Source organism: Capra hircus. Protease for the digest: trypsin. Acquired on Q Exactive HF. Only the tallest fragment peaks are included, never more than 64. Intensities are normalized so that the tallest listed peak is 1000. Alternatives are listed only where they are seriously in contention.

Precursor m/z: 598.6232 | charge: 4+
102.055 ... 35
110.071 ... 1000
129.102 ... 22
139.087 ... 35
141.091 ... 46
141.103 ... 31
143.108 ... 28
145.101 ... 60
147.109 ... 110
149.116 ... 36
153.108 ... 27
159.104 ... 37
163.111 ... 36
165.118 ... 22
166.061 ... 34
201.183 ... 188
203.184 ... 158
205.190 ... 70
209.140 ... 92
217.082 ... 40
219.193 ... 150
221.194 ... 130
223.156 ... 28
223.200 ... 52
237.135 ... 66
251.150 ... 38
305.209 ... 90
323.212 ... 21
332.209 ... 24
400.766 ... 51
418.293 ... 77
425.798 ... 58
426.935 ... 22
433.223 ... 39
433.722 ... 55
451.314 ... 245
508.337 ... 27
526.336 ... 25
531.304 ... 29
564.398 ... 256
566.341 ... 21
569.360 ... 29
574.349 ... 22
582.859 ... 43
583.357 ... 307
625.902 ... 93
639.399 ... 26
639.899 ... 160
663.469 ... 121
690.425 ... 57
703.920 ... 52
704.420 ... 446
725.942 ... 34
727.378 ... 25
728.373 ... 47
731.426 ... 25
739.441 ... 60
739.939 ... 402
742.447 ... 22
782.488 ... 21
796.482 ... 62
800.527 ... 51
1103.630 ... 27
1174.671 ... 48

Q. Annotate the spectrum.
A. 451.314 [y1] | 564.398 [y2] | 663.469 [y3] | 800.527 [y4] | 400.766 [y4 2+] | 305.209 [y5 3+] | 418.293 [b1] | 425.798 [b2 2+] | 526.336 [b5 2+] | 583.357 [b6 2+] | 639.899 [b7 2+] | 704.420 [b8 2+] | 739.939 [b9 2+] | 796.482 [b10 2+] | 574.349 [b6-H2O 2+] | 731.426 [b9-NH3 2+] | 209.140 [internal-HV-CO] | 223.156 [internal-IH-CO] | 237.135 [internal-HV] | 251.150 [internal-IH] | 102.055 [imm. E] | 110.071 [imm. H]

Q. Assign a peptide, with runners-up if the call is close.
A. (itraq8)-LK(itraq8)GSGNLEAIHVIK(itraq8)
Chance of being right: 99%

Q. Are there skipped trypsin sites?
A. Yes; the enzyme missed 1, after K2.

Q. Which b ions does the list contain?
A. b1, b2, b5, b6, b7, b8, b9 and b10.

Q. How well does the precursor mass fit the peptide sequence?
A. The calculated m/z comes out at 598.6267, for an error of -5.9 ppm.